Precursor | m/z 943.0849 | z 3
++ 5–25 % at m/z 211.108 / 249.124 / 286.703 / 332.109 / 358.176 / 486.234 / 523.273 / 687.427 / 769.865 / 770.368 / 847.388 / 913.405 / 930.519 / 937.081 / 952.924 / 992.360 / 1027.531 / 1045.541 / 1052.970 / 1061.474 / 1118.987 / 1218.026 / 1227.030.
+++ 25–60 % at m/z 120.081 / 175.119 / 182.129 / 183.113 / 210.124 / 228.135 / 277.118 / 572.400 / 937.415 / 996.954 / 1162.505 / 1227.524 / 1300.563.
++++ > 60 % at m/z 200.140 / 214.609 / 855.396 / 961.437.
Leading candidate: QVFESDEAPDGNSYQDDQDDLKRR (confidence 99%)
Formula: C116H175N35O48
Calculated mass: 2826.2329 Da
Matched intensity: 85%
Bond coverage: 14 of 23
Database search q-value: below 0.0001
Labelled peaks:
- 120.081: imm(F)
- 175.119: y1
- 200.140: a2
- 210.124: b2-18
- 211.108: b2-17
- 228.135: b2
- 249.124: int. FE-28
- 277.118: int. FE
- 286.703: y4(2+)
- 332.109: int. ESD
- 358.176: b3-17
- 486.234: b4-18
- 523.273: y8(2+)
- 572.400: y4
- 687.427: y5
- 769.865: y12(2+)
- 770.368: y12(2+) isotope
- 855.396: y14(2+)
- 930.519: y7
- 937.081: precursor-18(3+)
- 937.415: precursor-17(3+)
- 952.924: y16-17(2+)
- 961.437: y16(2+)
- 996.954: y17(2+)
- 1027.531: y8-18
- 1045.541: y8
- 1052.970: y18-17(2+)
- 1061.474: y18(2+)
- 1118.987: y19(2+)
- 1162.505: y20(2+)
- 1218.026: y21-18(2+)
- 1227.030: y21(2+)
- 1227.524: y21(2+) isotope
- 1300.563: y22(2+)

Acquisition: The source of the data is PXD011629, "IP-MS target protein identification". Experimental condition: material: SDS-PAGE gel band of immunoprecipitate; treatment: immunoprecipitation with monoclonal antibody; extract: antibody pull-down, in-gel digest. Peptides were generated by digestion with trypsin. Fragmentation by HCD.